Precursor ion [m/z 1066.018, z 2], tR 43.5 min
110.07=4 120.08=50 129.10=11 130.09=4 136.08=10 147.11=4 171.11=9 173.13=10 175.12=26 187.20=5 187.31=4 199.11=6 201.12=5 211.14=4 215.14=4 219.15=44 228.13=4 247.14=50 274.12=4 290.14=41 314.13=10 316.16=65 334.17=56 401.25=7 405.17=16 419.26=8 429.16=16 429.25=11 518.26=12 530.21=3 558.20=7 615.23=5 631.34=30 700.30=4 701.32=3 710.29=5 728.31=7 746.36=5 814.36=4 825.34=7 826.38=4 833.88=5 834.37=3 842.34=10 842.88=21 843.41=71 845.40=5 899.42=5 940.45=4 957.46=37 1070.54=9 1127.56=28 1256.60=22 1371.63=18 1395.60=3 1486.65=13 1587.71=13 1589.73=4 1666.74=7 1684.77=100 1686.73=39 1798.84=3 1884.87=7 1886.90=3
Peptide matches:
#1 FVSLPTDDEGLNPDLIDDR [99%]
Elemental formula: C92H143N23O35 | Bond coverage: 17 of 18 | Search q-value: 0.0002
Peak annotations:
110.07=4(?) 120.08=50(Imm-F) 129.10=11(?) 130.09=4(?) 136.08=10(?) 147.11=4(?) 171.11=9(GL internal) 173.13=10(SL-CO internal) 175.12=26(y1) 187.20=5(?) 187.31=4(?) 199.11=6(PT internal) 201.12=5(SL internal) 211.14=4(LP internal) 215.14=4(?) 219.15=44(a2) 228.13=4(LN internal) 247.14=50(b2) 274.12=4(?) 290.14=41(y2) 314.13=10(PTD internal) 316.16=65(b3-H2O) 334.17=56(b3) 401.25=7(?) 405.17=16(y3) 419.26=8(?) 429.16=16(PTDD internal) 429.25=11(b4-H2O) 518.26=12(y4) 530.21=3(?) 558.20=7(PTDDE internal) 615.23=5(PTDDEG internal) 631.34=30(y5) 700.30=4(?) 701.32=3(?) 710.29=5(?) 728.31=7(?) 746.36=5(y6) 814.36=4(?) 825.34=7(?) 826.38=4(y7-NH3) 833.88=5(y15-H2O++) 834.37=3(y15-NH3++) 842.34=10(?) 842.88=21(y15++) 843.41=71(y7) 845.40=5(?) 899.42=5(y16++) 940.45=4(?) 957.46=37(y8) 1070.54=9(y9) 1127.56=28(y10) 1256.60=22(y11) 1371.63=18(y12) 1395.60=3(?) 1486.65=13(y13) 1587.71=13(y14) 1589.73=4(?) 1666.74=7(y15-H2O) 1684.77=100(y15) 1686.73=39(?) 1798.84=3(?) 1884.87=7(y17) 1886.90=3(?)

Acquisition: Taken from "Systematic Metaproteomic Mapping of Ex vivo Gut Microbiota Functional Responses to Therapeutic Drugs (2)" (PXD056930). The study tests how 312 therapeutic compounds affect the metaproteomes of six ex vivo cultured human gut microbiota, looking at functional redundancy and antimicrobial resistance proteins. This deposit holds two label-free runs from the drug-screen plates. Sample conditions: organism: human gut metagenome; material: feces (ex vivo cultured gut microbiota). The digestion used trypsin. Instrument: Orbitrap Exploris 480 (fragmentation by HCD).